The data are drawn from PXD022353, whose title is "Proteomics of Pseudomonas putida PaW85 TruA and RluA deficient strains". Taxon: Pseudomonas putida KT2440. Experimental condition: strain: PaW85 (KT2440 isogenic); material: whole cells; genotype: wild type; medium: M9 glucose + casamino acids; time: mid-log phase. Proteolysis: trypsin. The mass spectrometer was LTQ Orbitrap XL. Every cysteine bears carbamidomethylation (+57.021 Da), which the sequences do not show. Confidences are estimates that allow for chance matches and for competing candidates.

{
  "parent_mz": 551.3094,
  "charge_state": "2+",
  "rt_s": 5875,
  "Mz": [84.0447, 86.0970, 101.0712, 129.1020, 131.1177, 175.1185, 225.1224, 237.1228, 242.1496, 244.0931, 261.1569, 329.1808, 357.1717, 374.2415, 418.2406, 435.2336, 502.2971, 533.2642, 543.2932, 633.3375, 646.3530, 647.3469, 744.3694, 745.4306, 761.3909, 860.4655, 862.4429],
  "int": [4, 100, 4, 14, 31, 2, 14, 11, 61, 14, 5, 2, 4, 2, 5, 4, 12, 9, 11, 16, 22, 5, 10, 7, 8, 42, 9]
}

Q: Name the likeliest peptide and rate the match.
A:
- IQVQMGALNK (firm, 99%)

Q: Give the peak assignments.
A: imm(Q-NH3) 84.0447, imm(L/I) 86.0970, imm(Q) 101.0712, y1-H2O 129.1020, b2-NH3 225.1224, b2 242.1496, y2 261.1569, y3 374.2415, y5 502.2971, y6 633.3375, y7-NH3 744.3694, y7 761.3909, y8 860.4655
Apparently also in the isolation window: AGDLVIDGSVR (2+), giving y1 175.1185, b3 244.0931, y4 418.2406, y5 533.2642, y6 646.3530